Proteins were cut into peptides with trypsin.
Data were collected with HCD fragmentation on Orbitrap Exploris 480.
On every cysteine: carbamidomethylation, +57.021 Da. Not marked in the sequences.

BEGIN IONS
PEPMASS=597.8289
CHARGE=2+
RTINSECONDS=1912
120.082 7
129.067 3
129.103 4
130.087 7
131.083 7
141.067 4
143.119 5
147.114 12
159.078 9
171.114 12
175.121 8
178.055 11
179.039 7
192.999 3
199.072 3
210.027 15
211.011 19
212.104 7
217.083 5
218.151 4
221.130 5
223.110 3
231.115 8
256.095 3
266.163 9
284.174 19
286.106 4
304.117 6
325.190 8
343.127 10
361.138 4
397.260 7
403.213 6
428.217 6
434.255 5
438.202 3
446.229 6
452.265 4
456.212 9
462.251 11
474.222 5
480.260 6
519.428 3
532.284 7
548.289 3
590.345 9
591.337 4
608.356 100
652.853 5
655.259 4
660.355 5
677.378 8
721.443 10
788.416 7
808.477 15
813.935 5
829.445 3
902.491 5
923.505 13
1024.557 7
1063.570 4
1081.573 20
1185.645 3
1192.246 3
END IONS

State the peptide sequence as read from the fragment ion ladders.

Neutral mass 1193.643 Da (precursor m/z 597.8289, 2+).

For the y series, read from the C-terminus and start from water plus a proton (19.018):
y1 147.114: +128.096 = K
y2 284.174: +137.060 = H
y3 397.260: +113.086 = L/I
y5 608.356: +211.096 = perhaps N + P (order unknown)
y6 721.443: +113.087 = L/I
y7 808.477: +87.034 = S
y8 923.505: +115.028 = D
y9 1024.557: +101.052 = T
y10 1081.573: +57.016 = G
Spacing between the final y ion and MH+: 113.08 = L/I

b series from the N-terminal end, starting value H+ (1.007):
b2 171.114: +170.107 = perhaps A + V, or G + L/I (order unknown)
b? 474.222: +303.108 = an unassigned stretch

These steps get as far as LGTDSL[gap 211.096]LHK, leaving the gaps open. Each L may be isoleucine.

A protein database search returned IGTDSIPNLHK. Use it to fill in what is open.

PN accounts for the 211.096 gap (calc. 211.096).
The peptide's calculated mass is 1193.640 Da.

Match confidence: 99%
Fragment ions: 129.103 [y(1)-H2O] | 130.087 [y(1)-NH3] | 131.083 [int. GT-CO] | 141.067 [int. GT-H2O] | 143.119 [a(2)] | 147.114 [y(1)] | 159.078 [int. GT] | 171.114 [b(2)] | 199.072 [int. TD-H2O] | 212.104 [int. PN] | 217.083 [int. TD] | 266.163 [y(2)-H2O] | 284.174 [y(2)] | 286.106 [int. TDS-H2O] | 304.117 [int. TDS] | 325.190 [int. IPN] | 361.138 [int. GTDS] | 397.260 [y(3)] | 446.229 [a(5)] | 456.212 [b(5)-H2O] | 462.251 [y(8)^2+] | 474.222 [b(5)] | 532.284 [y(10)-H2O^2+] | 591.337 [y(5)-NH3] | 608.356 [y(5)] | 721.443 [y(6)] | 808.477 [y(7)] | 923.505 [y(8)] | 1024.557 [y(9)] | 1063.570 [y(10)-H2O] | 1081.573 [y(10)]